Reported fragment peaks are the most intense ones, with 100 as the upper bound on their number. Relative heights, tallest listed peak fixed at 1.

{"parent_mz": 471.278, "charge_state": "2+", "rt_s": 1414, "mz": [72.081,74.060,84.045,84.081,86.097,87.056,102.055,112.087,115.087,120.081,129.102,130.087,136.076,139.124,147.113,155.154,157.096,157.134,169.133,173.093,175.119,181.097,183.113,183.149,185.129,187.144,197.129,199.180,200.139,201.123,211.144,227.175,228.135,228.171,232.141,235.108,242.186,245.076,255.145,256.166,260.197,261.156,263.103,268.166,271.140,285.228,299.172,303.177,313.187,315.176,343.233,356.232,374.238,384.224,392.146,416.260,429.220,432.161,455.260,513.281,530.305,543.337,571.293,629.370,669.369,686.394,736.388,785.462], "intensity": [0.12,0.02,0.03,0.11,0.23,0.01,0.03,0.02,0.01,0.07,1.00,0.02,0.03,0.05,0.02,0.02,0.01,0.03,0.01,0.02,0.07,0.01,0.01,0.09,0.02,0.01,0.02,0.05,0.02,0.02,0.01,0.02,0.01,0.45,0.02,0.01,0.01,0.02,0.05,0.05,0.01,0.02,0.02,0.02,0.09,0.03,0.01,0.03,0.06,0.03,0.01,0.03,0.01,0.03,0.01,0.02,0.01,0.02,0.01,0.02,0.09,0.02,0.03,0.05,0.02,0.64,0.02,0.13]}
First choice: [Carbamidomethyl]-VVGVNIAGR
Est. probability: 85%
Also possible: another sequence or form - 15%
Elemental formula: C40H72N14O12
Theoretical neutral mass: 940.5454 Da
Intensity explained: 75%
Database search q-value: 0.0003
Protein match: Myosin-binding protein C, fast-type (Mybpc2, Q5XKE0)
Residues: 806-814
Protein's organism: Mus musculus
Residues whose order the peaks leave open: none
Matched peaks:
175.119  y1+
232.141  y2+
303.177  y3+
416.260  y4+
530.305  y5+
629.370  y6+
686.394  y7+
785.462  y8+
157.096  b1+
256.166  b2+
313.187  b3+
513.281  y5-NH3+
669.369  y7-NH3+
129.102  a1+
228.171  a2+
157.134  int. IA-CO
185.129  int. IA
200.139  int. NI-CO
228.135  int. NI
271.140  int. GVN
299.172  int. NIA
384.224  int. GVNI
72.081  V immonium
86.097  L/I immonium
87.056  N immonium
112.087  R-NH3 immonium

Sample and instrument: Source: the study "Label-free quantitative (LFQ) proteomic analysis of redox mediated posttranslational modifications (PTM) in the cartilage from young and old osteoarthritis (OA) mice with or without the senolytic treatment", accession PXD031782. Biological source: Mus musculus. Recorded for this sample: strain: C57BL/6; material: knee joint cartilage; health: osteoarthritis (anterior cruciate ligament transection). Cleaved with trypsin. Source instrument: Q Exactive HF.